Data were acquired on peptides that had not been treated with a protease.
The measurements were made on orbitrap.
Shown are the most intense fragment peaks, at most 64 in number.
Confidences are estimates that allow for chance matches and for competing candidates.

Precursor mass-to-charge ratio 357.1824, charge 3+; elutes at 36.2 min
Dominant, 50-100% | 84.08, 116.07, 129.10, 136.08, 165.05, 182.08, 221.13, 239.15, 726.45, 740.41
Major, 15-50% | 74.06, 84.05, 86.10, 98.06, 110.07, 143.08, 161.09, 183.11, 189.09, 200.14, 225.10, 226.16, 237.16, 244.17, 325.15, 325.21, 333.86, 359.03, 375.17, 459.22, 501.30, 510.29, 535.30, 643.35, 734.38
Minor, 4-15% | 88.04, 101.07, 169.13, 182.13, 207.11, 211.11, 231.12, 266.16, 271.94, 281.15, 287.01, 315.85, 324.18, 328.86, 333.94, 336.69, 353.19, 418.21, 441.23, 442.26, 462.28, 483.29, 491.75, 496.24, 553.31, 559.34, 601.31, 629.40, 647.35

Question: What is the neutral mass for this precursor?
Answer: In daltons, 1068.525, from (m/z − 1.00728) × 3.

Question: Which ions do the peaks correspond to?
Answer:
m/z 84.08: immonium K-NH3
m/z 110.07: immonium H
m/z 136.08: immonium Y
m/z 161.09: a2
m/z 182.08: y1
m/z 189.09: b2
m/z 281.15: y2
m/z 324.18: y5^2+
m/z 353.19: int(SHK)
m/z 441.23: y7^2+
m/z 491.75: y8^2+
m/z 510.29: y4
m/z 647.35: y5
m/z 734.38: y6

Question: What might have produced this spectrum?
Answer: STFSHKTVY, confident